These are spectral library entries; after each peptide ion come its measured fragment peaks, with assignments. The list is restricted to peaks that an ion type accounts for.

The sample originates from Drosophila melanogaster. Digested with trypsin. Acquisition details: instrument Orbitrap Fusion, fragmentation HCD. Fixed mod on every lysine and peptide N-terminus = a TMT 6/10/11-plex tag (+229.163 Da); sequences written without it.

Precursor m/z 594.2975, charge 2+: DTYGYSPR
136.075 358 Y immonium
157.097 32 internal SP-CO
157.108 33 y1-H2O
158.092 188 y1-NH3
175.119 396 y1
185.092 39 internal SP
230.169 999 cleaved tag
237.123 43 internal TY-CO
255.144 742 y2-NH3
265.117 33 internal TY
272.171 224 y2
308.123 40 internal GYS
342.176 174 y3-NH3
345.196 439 b1
359.201 61 y3
418.248 131 a2
446.243 256 b2
522.265 48 y4
579.288 210 y5
581.311 123 a3
585.292 95 precursor-H2O(2+)
591.296 29 b3-H2O
609.306 195 b3
638.332 37 a4
666.328 922 b4
742.350 134 y6
801.396 454 a5
825.388 33 y7-H2O
829.391 564 b5
843.397 795 y7
888.428 195 a6
898.413 128 b6-H2O
916.422 352 b6
ID confidence: 99%

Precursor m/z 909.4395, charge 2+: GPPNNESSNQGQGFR
120.081 67 F immonium
158.092 117 y1-NH3
175.119 273 y1
177.102 66 internal GF-CO
186.087 41 internal QG
205.097 32 internal GF
212.102 69 internal PN
230.170 999 cleaved tag
243.108 58 internal NQ
259.196 332 a1
287.191 859 b1
305.160 73 y2-NH3
309.155 62 internal PPN
322.186 43 y2
326.145 41 internal PNN
362.181 120 y3-NH3
379.208 115 y3
384.243 208 b2
423.197 68 internal PPNN
453.301 31 a3
455.188 33 internal PNNE
490.240 46 y4-NH3
507.266 62 y4
547.261 57 y5-NH3
552.240 93 internal PPNNE
564.288 202 y5
567.344 48 a4
595.339 185 b4
639.269 29 internal PPNNES
675.319 47 y6-NH3
681.386 47 a5
692.346 102 y6
709.381 169 b5
717.819 34 y13(2+)
718.322 59 y13(2+) iso1
757.837 40 y14-NH3(2+)
758.335 53 y14-NH3(2+) iso1
766.346 217 y14(2+)
766.847 349 y14(2+) iso1
789.362 73 y7-NH3
806.389 95 y7
810.429 99 a6
838.424 212 b6
893.420 138 y8
897.460 43 a7
900.433 46 precursor-H2O(2+)
900.928 174 precursor-NH3(2+)
901.427 263 precursor-NH3(2+) iso1
925.456 105 b7
962.442 28 y9-H2O
963.426 31 y9-NH3
980.452 373 y9
984.494 32 a8
994.477 32 b8-H2O
1012.487 76 b8
1091.484 50 y10-H2O
1109.495 129 y10
1126.531 115 b9
1206.511 56 y11-NH3
1223.537 132 y11
1254.589 48 b10
1255.592 52 b10 iso1
1311.610 38 b11
1320.554 58 y12-NH3
1321.557 71 y12-NH3 iso1
1337.580 92 y12
1338.582 112 y12 iso1
1417.611 49 y13-NH3
1434.632 208 y13
1435.635 287 y13 iso1
1514.663 70 y14-NH3
1515.664 83 y14-NH3 iso1
1531.684 166 y14
1532.687 233 y14 iso1
ID confidence: 99%

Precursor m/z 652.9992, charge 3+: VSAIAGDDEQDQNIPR
158.092 41 y1-NH3
173.055 50 internal GD
175.119 325 y1
216.097 24 internal QD-CO
217.081 34 internal DE-CO
227.066 55 internal DE-H2O
230.170 311 cleaved tag
231.060 39 internal DD
243.108 49 internal QN
244.092 189 internal QD
245.076 95 internal DE
254.160 32 y2-H2O
255.144 179 y2-NH3
272.171 999 y2
288.082 91 internal GDD
301.243 89 a1
329.238 171 b1
355.124 55 internal DEQ-H2O
356.192 19 internal QNI
358.135 45 internal DQN
359.119 93 internal AGDD
360.103 20 internal DDE
372.150 24 internal QDQ
373.134 21 internal DEQ
385.255 113 y3
398.259 24 b2-H2O
416.269 229 b2
426.719 29 y7-H2O(2+)
459.311 160 a3
469.296 70 b3-H2O
482.271 30 y4-NH3
487.306 999 b3
488.161 30 internal DDEQ
499.297 155 y4
572.395 153 a4
600.390 929 b4
610.328 110 y5-NH3
627.356 271 y5
643.432 22 a5
671.427 392 b5
725.354 28 y6-NH3
728.448 109 b6
742.382 286 y6
843.475 193 b7
852.428 20 y7-H2O
853.413 92 y7-NH3
870.441 172 y7
958.502 234 b8
981.471 36 y8-H2O
982.472 40 y8-H2O iso1
999.483 69 y8
1059.550 25 a9
1060.553 25 a9 iso1
1087.545 90 b9
1088.547 95 b9 iso1
1114.510 38 y9
1215.601 21 b10
1216.607 26 b10 iso1
1286.559 28 y11
1287.558 31 y11 iso1
1330.627 29 b11
1331.633 32 b11 iso1
ID confidence: 99%

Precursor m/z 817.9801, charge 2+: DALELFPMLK
120.081 26 F immonium
157.133 14 internal AL-CO
185.128 23 internal AL
229.100 33 internal PM
230.170 451 cleaved tag
243.133 29 internal LE
314.170 40 internal ALE
342.184 22 internal PML
345.196 999 b1
356.217 13 internal LEL
376.275 341 y1
388.239 17 a2
416.233 172 b2
427.254 22 internal ALEL
489.358 191 y2
501.322 56 a3
529.317 104 b3
620.399 53 y3
630.364 72 a4
640.349 15 b4-H2O
658.359 384 b4
699.441 13 y4-H2O
717.451 891 y4
743.448 76 a5
753.432 17 b5-H2O
771.443 363 b5
808.976 16 precursor-H2O(2+)
864.520 238 y5
890.516 113 a6
900.502 18 b6-H2O
918.511 322 b6
977.604 105 y6
1015.564 28 b7
1088.632 13 y7-H2O
1106.644 55 y7
1118.609 13 a8
1146.604 53 b8
1219.729 37 y8
1231.693 10 a9
1259.690 25 b9
1290.766 189 y9
ID confidence: 99%

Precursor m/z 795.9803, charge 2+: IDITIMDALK
187.144 15 internal IT-CO
201.123 13 internal DI-CO
215.138 15 internal IT
229.118 12 internal DI
230.170 843 cleaved tag
247.074 12 internal MD
312.154 22 internal DIT-H2O
315.258 220 a1
318.111 14 internal MDA
330.165 22 internal DIT
343.253 231 b1
360.158 13 internal IMD
376.275 517 y1
431.194 13 internal IMDA
443.249 16 internal DITI
458.280 999 b2
461.205 15 internal TIMD
489.358 199 y2
543.369 73 a3
560.395 612 y3
571.364 243 b3
644.416 45 a4
654.401 88 b4-H2O
658.395 12 y4-NH3
672.411 429 b4
675.422 187 y4
757.501 63 a5
767.485 89 b5-H2O
785.495 238 b5
786.974 46 precursor-H2O(2+)
806.462 258 y5
888.542 14 a6
916.535 131 b6
919.547 147 y6
1002.581 13 y7-H2O
1013.550 14 b7-H2O
1020.594 211 y7
1031.562 475 b7
1102.599 171 b8
1133.677 165 y8
1187.690 11 a9
1215.682 82 b9
1248.704 145 y9
ID confidence: 99%